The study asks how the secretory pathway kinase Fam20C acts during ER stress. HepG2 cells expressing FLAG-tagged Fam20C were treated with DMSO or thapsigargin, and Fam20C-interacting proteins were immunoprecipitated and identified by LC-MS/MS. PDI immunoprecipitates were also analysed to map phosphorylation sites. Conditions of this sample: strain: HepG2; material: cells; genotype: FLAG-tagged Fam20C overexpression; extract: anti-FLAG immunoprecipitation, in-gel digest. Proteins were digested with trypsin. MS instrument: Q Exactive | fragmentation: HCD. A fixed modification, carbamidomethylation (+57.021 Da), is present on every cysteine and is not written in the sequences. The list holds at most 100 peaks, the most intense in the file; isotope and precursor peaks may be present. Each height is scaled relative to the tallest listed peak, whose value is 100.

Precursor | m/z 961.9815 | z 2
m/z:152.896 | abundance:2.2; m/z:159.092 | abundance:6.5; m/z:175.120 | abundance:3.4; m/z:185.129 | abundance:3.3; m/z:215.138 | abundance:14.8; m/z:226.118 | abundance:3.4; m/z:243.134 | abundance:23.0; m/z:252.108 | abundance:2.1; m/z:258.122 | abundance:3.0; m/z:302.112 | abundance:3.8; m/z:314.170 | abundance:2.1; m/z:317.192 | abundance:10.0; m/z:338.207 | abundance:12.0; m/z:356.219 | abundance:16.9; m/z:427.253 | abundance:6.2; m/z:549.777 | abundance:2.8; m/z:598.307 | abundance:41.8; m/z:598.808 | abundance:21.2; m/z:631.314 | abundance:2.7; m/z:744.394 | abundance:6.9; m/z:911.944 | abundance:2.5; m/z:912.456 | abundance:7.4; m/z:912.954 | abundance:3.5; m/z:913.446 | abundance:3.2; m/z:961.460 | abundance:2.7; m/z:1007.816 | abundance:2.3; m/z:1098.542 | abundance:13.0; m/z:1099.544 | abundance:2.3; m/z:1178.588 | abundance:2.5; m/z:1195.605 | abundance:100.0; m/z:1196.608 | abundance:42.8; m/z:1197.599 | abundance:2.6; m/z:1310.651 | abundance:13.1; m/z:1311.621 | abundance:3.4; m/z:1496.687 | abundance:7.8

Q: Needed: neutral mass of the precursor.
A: 1921.948 Da, found by subtracting 1.00728 from the m/z and multiplying the difference by 2.

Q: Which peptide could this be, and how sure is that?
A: ELLAWDPPQELQADAAR, 0.99

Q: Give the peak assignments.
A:
- 159.092: immonium W
- 175.120: y_1
- 185.129: LA internal
- 215.138: a_2
- 226.118: PQ internal
- 243.134: b_2
- 258.122: AW internal
- 302.112: WD internal
- 317.192: y_3
- 338.207: b_3-H2O
- 356.219: b_3
- 427.253: b_4
- 549.777: y_10²⁺
- 598.307: y_11²⁺
- 598.808: y_11²⁺ M+1
- 631.314: y_6
- 744.394: y_7
- 1098.542: y_10
- 1099.544: y_10 M+1
- 1178.588: y_11-NH3
- 1195.605: y_11
- 1196.608: y_11 M+1
- 1310.651: y_12
- 1496.687: y_13

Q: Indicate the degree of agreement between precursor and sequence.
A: Taking 961.9840 as the calculated m/z, the error equals -2.6 ppm.

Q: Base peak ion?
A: The m/z 1195.605 peak is y_11, meaning the last 11 residues (PPQELQADAAR), charge 1+.